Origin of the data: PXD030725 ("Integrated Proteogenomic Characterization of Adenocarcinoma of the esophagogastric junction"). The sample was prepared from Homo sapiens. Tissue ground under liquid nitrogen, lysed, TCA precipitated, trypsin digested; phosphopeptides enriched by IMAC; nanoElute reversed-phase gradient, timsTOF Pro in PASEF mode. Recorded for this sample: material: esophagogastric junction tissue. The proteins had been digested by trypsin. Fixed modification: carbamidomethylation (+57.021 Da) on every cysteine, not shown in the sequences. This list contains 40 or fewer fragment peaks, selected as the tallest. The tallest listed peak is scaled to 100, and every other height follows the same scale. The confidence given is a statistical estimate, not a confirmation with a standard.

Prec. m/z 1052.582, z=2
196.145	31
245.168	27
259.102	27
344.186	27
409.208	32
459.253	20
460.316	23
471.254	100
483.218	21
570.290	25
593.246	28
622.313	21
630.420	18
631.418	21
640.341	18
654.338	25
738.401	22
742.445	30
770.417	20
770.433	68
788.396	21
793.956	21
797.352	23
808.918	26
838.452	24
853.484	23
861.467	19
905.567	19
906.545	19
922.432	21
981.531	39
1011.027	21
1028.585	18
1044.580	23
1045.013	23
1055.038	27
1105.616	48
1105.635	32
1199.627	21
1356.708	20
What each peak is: {"460.316": "y4+", "630.420": "y6+ +VA", "1105.616": "y11+", "259.102": "b3+ +SGN", "471.254": "b5+ +LV", "770.433": "b8+ +SVL", "1199.627": "b12+", "640.341": "b7-NH3+", "853.484": "b9-H2O+", "981.531": "b10-H2O+", "742.445": "a8+"}
Ranking:
1. SGNLVSVLTQAEGAFVASLIK (35%)
Neutral mass: 2103.149 Da